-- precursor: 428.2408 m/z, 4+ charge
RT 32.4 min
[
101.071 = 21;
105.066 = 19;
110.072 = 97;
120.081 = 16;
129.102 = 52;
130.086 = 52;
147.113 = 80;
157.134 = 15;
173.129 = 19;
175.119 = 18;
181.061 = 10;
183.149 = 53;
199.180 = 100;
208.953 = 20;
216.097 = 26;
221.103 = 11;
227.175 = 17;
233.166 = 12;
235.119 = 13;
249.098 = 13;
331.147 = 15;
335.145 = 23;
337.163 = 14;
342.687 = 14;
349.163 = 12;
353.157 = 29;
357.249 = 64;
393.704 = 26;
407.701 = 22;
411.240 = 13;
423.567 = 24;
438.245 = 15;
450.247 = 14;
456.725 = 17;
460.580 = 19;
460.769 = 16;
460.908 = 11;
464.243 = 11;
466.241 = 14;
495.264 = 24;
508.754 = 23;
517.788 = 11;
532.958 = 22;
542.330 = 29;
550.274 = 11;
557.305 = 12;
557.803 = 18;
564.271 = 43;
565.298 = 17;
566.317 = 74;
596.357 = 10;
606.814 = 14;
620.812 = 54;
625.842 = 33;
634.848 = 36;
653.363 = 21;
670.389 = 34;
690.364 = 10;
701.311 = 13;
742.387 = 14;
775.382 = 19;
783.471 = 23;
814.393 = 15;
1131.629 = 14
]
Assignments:
ion	m/z
y(1)	147.113
y(3)	357.249
y(5)	542.330
y(6)	670.389
y(7)	783.471
y(8)++	460.769
y(9)++	517.788
y(10)	1131.629
y(10)++	566.317
y(11)++	634.848
y(11)+++	423.567
y(13)++	742.387
y(13)+++	495.264
y(14)+++	532.958
b(2)	227.175
b(8)++	464.243
y(1)-H2O	129.102
y(1)-NH3	130.086
y(6)-NH3	653.363
y(10)-NH3++	557.803
y(12)-NH3++	690.364
a(2)	199.180
int(SQ)	216.097
int(HP)	235.119
int(SQH-H2O)	335.145
int(HPN)	349.163
int(SQH)	353.157
int(LSQH)	466.241
Imm-Q	101.071
Imm-H	110.072
Candidates:
1) ILSQHPNHLQGQPIK (0.99)
Precursor mass error: -1.9 ppm | Cleavages seen: 11 of 14

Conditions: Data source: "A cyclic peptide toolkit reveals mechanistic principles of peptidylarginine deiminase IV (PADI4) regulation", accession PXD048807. In terms of species, the sample is from Mus musculus. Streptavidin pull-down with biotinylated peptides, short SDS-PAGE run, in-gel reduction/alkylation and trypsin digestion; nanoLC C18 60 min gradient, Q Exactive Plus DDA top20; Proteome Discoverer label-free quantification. Recorded for this sample: strain: E14 mouse embryonic stem cells; material: cell lysate; genotype: stable expression of human PADI4; extract: cyclic peptide pull-down. Cleavage enzyme: trypsin. Frag. method: HCD.